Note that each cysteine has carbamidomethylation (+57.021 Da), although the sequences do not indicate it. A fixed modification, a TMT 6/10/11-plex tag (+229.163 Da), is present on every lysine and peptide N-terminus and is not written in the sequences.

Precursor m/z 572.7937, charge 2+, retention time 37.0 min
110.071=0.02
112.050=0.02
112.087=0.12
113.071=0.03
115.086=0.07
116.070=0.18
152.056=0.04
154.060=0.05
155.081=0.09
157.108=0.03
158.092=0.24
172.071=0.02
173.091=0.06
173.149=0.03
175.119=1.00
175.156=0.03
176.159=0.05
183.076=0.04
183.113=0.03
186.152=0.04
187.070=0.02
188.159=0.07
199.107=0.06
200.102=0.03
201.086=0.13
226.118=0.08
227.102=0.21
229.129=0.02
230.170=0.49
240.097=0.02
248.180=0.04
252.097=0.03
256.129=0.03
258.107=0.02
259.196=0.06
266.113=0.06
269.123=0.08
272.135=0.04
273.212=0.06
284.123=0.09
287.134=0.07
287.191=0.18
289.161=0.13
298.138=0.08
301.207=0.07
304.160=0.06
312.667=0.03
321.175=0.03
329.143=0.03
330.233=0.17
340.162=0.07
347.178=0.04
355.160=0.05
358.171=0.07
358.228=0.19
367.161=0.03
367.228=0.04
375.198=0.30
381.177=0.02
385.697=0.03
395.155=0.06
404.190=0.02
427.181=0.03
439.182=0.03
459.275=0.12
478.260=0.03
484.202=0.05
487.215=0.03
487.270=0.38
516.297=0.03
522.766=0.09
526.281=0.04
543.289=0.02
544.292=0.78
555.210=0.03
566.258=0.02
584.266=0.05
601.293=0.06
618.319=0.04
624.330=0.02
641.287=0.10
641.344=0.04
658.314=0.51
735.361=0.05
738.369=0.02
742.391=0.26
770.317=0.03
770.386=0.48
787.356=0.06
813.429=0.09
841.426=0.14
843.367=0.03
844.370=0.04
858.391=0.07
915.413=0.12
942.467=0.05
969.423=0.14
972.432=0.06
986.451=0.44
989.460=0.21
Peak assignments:
175.12	y1
544.29	b4
658.31	y6
230.17	tag ion
770.39	b6
487.27	b3
375.20	y3
742.39	a6
158.09	y1-NH3
227.10	internal PE
358.23	b2
287.19	b1
330.23	a2
841.43	b7
201.09	internal AE
112.09	imm R-NH3
459.28	a3
641.29	y6-NH3
284.12	internal EGP
155.08	internal GP
813.43	a7
298.14	internal PEA
287.13	y2-NH3
358.17	y3-NH3
858.39	y8
787.36	y7
304.16	y2
259.20	a1
173.09	internal AE-CO
266.11	internal EGP-H2O
601.29	y5
199.11	internal PE-CO
584.27	y5-NH3
355.16	internal AEGP
526.28	b4-H2O
641.34	b5
183.08	internal AE-H2O
157.11	y1-H2O
487.22	y4-NH3
516.30	a4
427.18	internal PEAE
240.10	internal AEG-H2O
258.11	internal AEG
187.07	internal EG
Interpretation: GAEGPEAER (very strong)
Elemental formula: C44[13C]4H78N13[15N]O18 | Monoisotopic mass: 1143.5723 Da | Explained intensity: 69% | Backbone bonds with an ion: 8 of 8 | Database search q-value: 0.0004 | Source protein: Plakophilin-3 (PKP3, Q9Y446) | Position in protein: 32-40 | Species: Homo sapiens | Precursor neutral mass: 1143.573 Da | Order taken from the database: none

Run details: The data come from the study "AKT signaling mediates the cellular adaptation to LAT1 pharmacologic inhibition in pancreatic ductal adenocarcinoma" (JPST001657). The sample analysed here came from Homo sapiens. Conditions of this sample: strain: MIA PaCa-2; material: cells. The proteins had been digested by trypsin. Recorded on Q Exactive.